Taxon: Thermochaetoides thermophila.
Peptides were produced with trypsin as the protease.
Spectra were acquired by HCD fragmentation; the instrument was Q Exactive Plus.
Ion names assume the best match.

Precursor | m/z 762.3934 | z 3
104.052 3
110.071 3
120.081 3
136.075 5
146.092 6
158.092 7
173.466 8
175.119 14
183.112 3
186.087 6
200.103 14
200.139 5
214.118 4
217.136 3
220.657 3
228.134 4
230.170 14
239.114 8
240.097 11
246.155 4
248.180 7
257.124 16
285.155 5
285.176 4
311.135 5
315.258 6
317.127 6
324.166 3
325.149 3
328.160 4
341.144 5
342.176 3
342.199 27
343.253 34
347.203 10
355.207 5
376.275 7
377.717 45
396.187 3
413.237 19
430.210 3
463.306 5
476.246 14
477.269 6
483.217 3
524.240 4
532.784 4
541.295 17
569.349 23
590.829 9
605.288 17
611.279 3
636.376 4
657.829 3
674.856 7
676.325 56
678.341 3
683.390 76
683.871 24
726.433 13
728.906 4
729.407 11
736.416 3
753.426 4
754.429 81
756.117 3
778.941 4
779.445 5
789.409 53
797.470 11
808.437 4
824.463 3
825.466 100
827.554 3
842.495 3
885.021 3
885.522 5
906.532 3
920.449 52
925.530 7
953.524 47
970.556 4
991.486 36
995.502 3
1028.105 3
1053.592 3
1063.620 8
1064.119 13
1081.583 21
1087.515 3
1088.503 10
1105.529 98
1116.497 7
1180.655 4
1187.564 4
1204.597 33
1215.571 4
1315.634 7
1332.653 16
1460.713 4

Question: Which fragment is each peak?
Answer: {"y1": 175.119, "y2": 246.155, "y3": 347.203, "y4": 476.246, "y5": 605.288, "y6": 676.325, "y7": 789.409, "y8": 920.449, "y9": 991.486, "y10": 1105.529, "y11": 1204.597, "y12": 1332.653, "y13": 1460.713, "b1": 343.253, "b3": 569.349, "b4": 683.390, "b5": 754.429, "b6": 825.466, "b7": 953.524, "b8": 1081.583, "b9": 1180.655, "y1-NH3": 158.092, "y10-H2O": 1087.515, "y10-NH3": 1088.503, "y11-NH3": 1187.564, "y12-NH3": 1315.634, "y12-H2O++": 657.829, "b5-H2O": 736.416, "b6-NH3": 808.437, "a1": 315.258, "a5": 726.433, "a6": 797.470, "a7": 925.530, "a8": 1053.592, "internal-NA": 186.087, "internal-AQ": 200.103, "internal-QV-CO": 200.139, "internal-VN": 214.118, "internal-QV": 228.134, "internal-QQ": 257.124, "internal-VNA": 285.155, "internal-NAM": 317.127, "internal-AQQ": 328.160, "internal-PEN": 341.144, "internal-QVN": 342.176, "internal-NAMI": 430.210, "internal-PENAA": 483.217, "internal-PENAAQ": 611.279, "imm M": 104.052, "tag ion": 230.170}

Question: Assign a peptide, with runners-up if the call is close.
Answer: (+229.16)-LPENAAQQVNAMIAEETAR
Probability: 99%

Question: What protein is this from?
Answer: Meiotically up-regulated protein Msb1/Mug8 domain-containing protein (CTHT_0057410, G0SCJ0, Chaetomium thermophilum), residues 791 to 809.

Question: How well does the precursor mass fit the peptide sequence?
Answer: Error in ppm: -4.4 (calculated m/z 762.3968).